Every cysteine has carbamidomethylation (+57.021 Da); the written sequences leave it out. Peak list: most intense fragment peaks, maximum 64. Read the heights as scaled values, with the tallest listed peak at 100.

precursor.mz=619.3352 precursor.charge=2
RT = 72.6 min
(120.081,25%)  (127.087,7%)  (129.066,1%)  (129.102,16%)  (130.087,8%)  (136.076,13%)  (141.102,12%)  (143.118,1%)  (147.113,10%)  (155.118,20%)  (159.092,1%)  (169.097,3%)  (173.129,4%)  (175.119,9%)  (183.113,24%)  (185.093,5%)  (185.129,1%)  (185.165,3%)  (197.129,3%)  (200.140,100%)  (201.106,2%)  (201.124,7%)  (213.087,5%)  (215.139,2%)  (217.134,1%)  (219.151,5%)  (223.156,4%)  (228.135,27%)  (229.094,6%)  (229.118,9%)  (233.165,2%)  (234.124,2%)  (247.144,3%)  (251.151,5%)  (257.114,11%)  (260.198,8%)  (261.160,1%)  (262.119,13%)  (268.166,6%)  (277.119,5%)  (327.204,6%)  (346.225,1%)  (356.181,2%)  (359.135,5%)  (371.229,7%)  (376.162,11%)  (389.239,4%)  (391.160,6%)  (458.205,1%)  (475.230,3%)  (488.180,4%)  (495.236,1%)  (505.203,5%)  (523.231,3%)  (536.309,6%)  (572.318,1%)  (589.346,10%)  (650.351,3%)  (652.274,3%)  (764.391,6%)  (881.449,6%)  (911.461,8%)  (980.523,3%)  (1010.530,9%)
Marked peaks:
ion	m/z
y1 +K	147.113
y2 +I	260.198
y3 +E	389.239
y4 +F	536.309
y5 +N	650.351
y6 +N	764.391
y7 +F	911.461
y8 +V	1010.530
b2 +NI	228.135
b3 +V	327.204
y1-H2O	129.102
y1-NH3	130.087
y3-H2O	371.229
a2	200.140
int(VF-CO)	219.151
int(NN)	229.094
int(FN-CO)	234.124
int(VF)	247.144
int(FN)	262.119
int(FE)	277.119
int(FNN)	376.162
int(NFE)	391.160
int(VFNN)	475.230
int(NNFE)	505.203
int(FNNF)	523.231
imm. F	120.081
Interpretation: NIVFNNFEIK
Confidence: firm
Modified residues: none; Formula: C58H88N14O16; Error: +4.5 ppm; Bonds covered: 8 of 9; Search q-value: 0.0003; From protein: Conserved domain protein (TDE_1862, Q73LK0); Position in protein: 169-178; Protein's organism: Treponema denticola; Neutral mass: 1236.656 Da

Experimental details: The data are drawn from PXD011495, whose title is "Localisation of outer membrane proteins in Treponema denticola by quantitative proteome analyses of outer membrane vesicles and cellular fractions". This sample is of Treponema denticola ATCC 35405 origin. The sample: strain: ATCC 35405. The digest was prepared with trypsin. Fragmentation by HCD; spectra measured on Q Exactive.